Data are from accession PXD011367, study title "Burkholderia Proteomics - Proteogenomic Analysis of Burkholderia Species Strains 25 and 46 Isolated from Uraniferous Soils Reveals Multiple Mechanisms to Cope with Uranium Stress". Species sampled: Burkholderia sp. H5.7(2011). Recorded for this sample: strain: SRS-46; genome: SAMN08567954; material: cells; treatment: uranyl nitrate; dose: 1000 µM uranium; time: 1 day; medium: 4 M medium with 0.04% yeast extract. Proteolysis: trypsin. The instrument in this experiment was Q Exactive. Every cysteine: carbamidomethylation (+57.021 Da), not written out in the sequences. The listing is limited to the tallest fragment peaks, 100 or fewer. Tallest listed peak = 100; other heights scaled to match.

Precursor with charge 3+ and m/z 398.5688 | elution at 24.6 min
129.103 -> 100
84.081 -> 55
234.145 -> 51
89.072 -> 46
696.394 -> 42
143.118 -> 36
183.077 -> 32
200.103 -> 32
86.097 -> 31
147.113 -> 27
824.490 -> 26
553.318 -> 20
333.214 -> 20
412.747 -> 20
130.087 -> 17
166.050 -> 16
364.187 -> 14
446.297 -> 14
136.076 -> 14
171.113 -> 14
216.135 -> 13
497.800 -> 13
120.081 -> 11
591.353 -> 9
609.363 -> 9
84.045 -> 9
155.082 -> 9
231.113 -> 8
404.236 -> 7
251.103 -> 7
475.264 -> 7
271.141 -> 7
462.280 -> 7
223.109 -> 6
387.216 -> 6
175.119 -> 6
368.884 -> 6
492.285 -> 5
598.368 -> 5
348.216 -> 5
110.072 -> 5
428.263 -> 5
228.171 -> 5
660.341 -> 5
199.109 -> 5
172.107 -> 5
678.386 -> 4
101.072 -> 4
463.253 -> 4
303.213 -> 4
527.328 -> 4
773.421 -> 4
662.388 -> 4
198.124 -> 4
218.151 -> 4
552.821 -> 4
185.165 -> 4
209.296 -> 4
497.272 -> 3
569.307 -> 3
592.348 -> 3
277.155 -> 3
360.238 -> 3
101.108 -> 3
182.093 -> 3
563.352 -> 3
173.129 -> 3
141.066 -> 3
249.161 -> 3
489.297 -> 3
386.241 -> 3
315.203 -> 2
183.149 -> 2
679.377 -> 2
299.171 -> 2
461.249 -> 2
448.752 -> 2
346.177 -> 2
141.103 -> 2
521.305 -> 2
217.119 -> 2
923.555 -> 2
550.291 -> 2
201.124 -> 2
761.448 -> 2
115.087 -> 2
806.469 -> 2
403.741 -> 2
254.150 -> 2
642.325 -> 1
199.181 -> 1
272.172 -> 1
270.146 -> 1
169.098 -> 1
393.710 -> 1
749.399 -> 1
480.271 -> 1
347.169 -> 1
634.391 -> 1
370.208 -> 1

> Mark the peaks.
y1 +K = 147.113; y2 +S = 234.145; y3 +V = 333.214; y4 +L = 446.297; y5 +Y = 609.363; y6 +S = 696.394; y7 +K = 824.490; y7^2+ = 412.747; y8 +V = 923.555; y8^2+ = 462.280; y9^2+ +A = 497.800; b2 +AQ = 200.103; b3 +A = 271.141; b4 +V = 370.208; y1-18 = 129.103; y1-17 = 130.087; y2-18 = 216.135; y2-17 = 217.119; y3-18 = 315.203; y5-18 = 591.353; y6-18 = 678.386; y7-18^2+ = 403.741; y7-17^2+ = 404.236; y10-18^2+ = 552.821; y10-17^2+ = 553.318; b2-18 = 182.093; b2-17 = 183.077; a2 = 172.107; internal AV-28 = 143.118; internal AV = 171.113; internal SY-28 = 223.109; internal VK = 228.171; internal YL-28 = 249.161; internal SY = 251.103; internal YL = 277.155; internal QAV = 299.171; internal SYL-18 = 346.177; internal SYL = 364.187; internal AVKS = 386.241; internal SYLV = 463.253; internal KSYL = 492.285; Imm-Q-17 = 84.045; Imm-K-17 = 84.081; Imm-L/I = 86.097; Imm-Q = 101.072; Imm-K = 101.108; Imm-Y = 136.076

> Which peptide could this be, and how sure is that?
#1 AQAVKSYLVSK [99%]

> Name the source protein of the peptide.
Membrane protein (VL15_26790, A0A0J5WMJ2, Burkholderia cepacia), residues 155 to 165; it is shared, with other genes numbering 6.

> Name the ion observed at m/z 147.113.
The peak at m/z 147.113 is y1: the last residue (K), charge 1+.

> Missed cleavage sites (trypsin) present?
1 missed, following K5.

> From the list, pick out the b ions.
b2, b3 and b4.